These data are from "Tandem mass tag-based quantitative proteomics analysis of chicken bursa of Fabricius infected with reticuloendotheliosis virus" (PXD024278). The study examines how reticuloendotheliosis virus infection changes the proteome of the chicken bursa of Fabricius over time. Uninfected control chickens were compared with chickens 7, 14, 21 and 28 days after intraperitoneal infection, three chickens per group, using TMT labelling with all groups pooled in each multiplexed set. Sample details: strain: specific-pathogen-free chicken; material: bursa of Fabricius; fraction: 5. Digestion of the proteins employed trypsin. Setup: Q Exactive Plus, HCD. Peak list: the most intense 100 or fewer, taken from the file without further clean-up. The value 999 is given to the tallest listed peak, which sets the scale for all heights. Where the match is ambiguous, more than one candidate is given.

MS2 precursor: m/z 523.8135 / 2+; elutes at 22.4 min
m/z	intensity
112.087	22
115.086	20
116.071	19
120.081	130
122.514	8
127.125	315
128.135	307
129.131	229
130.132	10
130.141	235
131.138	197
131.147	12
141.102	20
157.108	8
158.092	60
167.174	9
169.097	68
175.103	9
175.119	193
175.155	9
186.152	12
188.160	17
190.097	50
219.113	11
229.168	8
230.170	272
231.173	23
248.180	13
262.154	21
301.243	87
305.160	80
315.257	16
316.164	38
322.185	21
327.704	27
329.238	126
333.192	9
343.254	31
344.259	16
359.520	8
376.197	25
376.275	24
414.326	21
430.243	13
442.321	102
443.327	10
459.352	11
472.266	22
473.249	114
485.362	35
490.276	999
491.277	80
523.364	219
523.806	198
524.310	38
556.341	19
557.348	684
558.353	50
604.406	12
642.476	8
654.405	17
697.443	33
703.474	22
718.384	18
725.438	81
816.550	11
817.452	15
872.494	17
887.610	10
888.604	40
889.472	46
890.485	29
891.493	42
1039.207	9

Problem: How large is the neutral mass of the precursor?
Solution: (m/z − 1.00728) × 2 = 1045.612 Da.

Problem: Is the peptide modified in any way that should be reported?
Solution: Yes, it has a TMT 6/10/11-plex tag on the N-terminus.

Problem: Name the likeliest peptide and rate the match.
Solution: [TMT6plex]-VLDPAFR
Assignment confidence: secure
Alternatives: none

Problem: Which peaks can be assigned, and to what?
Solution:
y(1)	175.12
y(2)	322.19
y(4)	490.28
y(6)	718.38
b(1)	329.24
b(2)	442.32
b(3)	557.35
b(4)	654.41
b(5)	725.44
y(1)-H2O	157.11
y(1)-NH3	158.09
y(2)-NH3	305.16
y(3)-NH3	376.20
y(4)-H2O	472.27
y(4)-NH3	473.25
a(1)	301.24
a(2)	414.33
a(5)	697.44
int PA-CO	141.10
int PA	169.10
int AF	219.11
int PAF	316.16
imm R-NH3	112.09
imm F	120.08
intact tag	230.17
reporter ion	127.13
reporter ion	128.14
reporter ion	129.13
reporter ion	130.13
reporter ion	130.14
reporter ion	131.14
reporter ion	131.15
intact tag+i	231.17
b(2)+i	443.33
y(4)+i	491.28
b(3)+i	558.35

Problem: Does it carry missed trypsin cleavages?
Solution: No.

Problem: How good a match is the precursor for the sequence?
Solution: Computed m/z 523.8134, giving +0.1 ppm error.